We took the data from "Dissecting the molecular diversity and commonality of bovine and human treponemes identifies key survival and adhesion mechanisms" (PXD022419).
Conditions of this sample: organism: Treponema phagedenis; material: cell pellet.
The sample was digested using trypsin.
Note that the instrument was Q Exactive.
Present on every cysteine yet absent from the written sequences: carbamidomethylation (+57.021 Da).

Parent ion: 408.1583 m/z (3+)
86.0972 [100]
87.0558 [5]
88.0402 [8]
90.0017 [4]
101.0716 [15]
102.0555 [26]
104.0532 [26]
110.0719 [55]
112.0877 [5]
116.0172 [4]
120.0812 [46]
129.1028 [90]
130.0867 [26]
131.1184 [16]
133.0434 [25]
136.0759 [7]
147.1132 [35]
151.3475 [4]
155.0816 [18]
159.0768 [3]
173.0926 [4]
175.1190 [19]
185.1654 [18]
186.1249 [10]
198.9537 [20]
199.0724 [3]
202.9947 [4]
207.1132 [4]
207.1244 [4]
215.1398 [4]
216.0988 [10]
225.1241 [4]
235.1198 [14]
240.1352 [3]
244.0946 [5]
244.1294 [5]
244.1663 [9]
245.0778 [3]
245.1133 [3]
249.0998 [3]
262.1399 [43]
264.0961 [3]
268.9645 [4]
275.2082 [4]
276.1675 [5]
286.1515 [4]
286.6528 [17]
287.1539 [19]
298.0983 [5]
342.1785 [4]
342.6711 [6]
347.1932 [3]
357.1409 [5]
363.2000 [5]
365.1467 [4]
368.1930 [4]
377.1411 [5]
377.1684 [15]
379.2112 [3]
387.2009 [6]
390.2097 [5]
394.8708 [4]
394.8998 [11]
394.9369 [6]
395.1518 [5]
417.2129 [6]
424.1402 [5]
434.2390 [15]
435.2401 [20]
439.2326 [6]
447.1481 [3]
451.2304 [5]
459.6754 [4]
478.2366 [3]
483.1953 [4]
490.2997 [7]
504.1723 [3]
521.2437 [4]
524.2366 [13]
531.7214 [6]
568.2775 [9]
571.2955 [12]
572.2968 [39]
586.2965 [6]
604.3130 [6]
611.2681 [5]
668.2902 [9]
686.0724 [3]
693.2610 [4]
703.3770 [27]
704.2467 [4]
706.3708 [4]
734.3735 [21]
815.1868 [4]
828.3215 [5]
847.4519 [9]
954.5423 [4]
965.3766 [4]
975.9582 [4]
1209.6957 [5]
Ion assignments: y1 +K 147.1132, y2 +D 262.1399, y3 +D 377.1684, y4 +F 524.2366, y5 +S 611.2681, y6 +G 668.2902, y7 +C 828.3215, y8 +H 965.3766, y8^2 483.1953, y9^2 +P 531.7214, b3 +CPH 395.1518, y1-H2O 129.1028, y1-NH3 130.0867, y2-H2O 244.1294, y2-NH3 245.1133, b3-H2O 377.1411, a1 133.0434, immonium D 88.0402, immonium H 110.0719, immonium F 120.0812
Best candidate: CPHCGSFDDK
Match confidence: 99%
Next best: none
Mods: only the fixed ones | Calculated mass: 1221.4543 Da | Intensity explained: 35% | Bond coverage: 9 of 9 | Measured neutral mass: 1221.453 Da